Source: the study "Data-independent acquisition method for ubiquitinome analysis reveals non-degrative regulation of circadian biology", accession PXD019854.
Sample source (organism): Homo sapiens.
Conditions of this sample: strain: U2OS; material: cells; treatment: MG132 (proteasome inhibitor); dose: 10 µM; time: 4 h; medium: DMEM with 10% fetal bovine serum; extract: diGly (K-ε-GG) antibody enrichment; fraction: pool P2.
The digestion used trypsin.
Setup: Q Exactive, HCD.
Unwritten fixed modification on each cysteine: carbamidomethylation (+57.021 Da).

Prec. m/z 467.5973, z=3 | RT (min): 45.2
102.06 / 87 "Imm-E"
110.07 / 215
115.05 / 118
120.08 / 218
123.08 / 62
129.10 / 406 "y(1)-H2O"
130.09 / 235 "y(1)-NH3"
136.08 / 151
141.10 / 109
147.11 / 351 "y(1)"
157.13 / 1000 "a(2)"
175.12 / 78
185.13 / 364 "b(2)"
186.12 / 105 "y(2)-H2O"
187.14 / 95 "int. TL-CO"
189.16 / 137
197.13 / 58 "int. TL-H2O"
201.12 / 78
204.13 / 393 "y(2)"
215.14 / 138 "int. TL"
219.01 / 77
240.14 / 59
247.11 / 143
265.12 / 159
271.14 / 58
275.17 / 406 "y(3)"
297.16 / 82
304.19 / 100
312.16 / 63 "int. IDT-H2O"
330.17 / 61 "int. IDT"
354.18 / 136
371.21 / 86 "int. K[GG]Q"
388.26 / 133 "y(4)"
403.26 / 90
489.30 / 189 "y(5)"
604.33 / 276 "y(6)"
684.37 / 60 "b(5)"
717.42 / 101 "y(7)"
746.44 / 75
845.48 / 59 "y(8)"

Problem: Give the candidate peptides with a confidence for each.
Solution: ALEK[GG]QIDTLAGK (high)

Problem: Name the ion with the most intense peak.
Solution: That's a(2) at m/z 157.13, in other words the first 2 residues (AL), charge 1+, minus CO.

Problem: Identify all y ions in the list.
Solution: y1, y2, y3, y4, y5, y6, y7 and y8.

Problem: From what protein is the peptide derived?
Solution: Intermediate conductance calcium-activated potassium channel protein 4 (KCNN4, O15554), residues 391 to 402.